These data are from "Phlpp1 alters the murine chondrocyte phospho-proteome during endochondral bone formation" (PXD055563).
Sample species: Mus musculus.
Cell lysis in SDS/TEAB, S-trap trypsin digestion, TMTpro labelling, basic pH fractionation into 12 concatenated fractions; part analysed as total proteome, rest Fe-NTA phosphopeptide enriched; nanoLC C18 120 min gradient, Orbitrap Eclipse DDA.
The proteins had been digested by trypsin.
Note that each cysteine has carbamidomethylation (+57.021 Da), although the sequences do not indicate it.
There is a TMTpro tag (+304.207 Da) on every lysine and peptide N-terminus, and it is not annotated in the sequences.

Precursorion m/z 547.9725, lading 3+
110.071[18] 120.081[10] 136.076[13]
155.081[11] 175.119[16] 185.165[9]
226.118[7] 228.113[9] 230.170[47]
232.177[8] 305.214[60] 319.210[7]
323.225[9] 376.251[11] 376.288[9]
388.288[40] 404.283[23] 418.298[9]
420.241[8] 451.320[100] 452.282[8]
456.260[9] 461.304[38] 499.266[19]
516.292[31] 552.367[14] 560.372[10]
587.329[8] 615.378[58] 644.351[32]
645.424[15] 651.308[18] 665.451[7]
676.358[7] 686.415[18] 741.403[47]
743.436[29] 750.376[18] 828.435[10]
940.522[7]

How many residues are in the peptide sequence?
15 amino acid residues.

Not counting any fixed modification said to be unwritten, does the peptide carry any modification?
Modifications to report: none.

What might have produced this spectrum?
VGPGAGASPGAPPFR
Probability correct: 0.99

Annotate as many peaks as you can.
* 120.081 = imm F
* 155.081 = int GP
* 175.119 = y1
* 226.118 = int PGA
* 305.214 = whole tag
* 376.288 = a1
* 404.283 = b1
* 461.304 = b2
* 499.266 = y4-NH3
* 516.292 = y4
* 587.329 = y5
* 615.378 = b4
* 644.351 = y6
* 686.415 = b5
* 741.403 = y7
* 743.436 = b6
* 828.435 = y8

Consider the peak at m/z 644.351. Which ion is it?
m/z 644.351 = y6; the last 6 residues (GAPPFR), charge 1+.

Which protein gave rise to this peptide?
Gem-associated protein 5 (Gemin5, Q8BX17), residues 41 to 55.

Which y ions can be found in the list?
y1, y4, y5, y6, y7 and y8.